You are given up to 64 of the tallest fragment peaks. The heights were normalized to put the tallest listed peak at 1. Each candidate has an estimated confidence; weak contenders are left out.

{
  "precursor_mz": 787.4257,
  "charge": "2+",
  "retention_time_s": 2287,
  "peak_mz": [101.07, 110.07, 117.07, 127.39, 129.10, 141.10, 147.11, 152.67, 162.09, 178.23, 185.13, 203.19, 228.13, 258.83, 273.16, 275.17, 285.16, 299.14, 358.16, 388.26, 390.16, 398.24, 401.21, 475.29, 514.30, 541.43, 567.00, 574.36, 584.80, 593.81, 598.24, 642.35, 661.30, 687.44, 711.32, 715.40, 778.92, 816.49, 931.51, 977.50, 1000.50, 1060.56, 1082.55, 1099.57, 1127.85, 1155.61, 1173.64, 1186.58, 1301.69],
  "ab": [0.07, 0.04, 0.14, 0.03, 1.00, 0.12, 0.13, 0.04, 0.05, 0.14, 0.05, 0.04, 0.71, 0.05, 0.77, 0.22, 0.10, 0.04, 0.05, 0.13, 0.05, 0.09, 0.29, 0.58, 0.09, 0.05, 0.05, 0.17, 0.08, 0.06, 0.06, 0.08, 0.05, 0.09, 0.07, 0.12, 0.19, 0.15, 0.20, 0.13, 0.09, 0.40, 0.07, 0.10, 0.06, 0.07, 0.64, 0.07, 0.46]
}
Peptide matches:
1. (cam)-SKQLEDELVSLQK, probability 0.60
2. SK(cam)QLEDELVSLQK, probability 0.25
3. other, probability 0.15
Positional isomers that this scan does not fully resolve.
Precursor neutral mass: 1572.837 Da
Matched peaks for the leading candidate:
| m/z | ion |
|---|---|
| 101.07 | immonium Q |
| 117.07 | a(1) |
| 129.10 | y(1)-H2O |
| 147.11 | y(1) |
| 273.16 | b(2) |
| 275.17 | y(2) |
| 358.16 | internal LED |
| 388.26 | y(3) |
| 401.21 | b(3) |
| 475.29 | y(4) |
| 514.30 | b(4) |
| 574.36 | y(5) |
| 584.80 | b(10)-H2O 2+ |
| 593.81 | b(10) 2+ |
| 642.35 | y(11)-H2O 2+ |
| 687.44 | y(6) |
| 715.40 | y(12) 2+ |
| 778.92 | precursor-NH3 2+ |
| 816.49 | y(7) |
| 931.51 | y(8) |
| 1000.50 | b(8) |
| 1060.56 | y(9) |
| 1082.55 | b(9)-NH3 |
| 1099.57 | b(9) |
| 1155.61 | y(10)-H2O |
| 1173.64 | y(10) |
| 1186.58 | b(10) |
| 1301.69 | y(11) |

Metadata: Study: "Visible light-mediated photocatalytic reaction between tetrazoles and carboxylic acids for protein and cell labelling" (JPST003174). The proteins had been digested by trypsin. For these spectra the fragmentation method was HCD.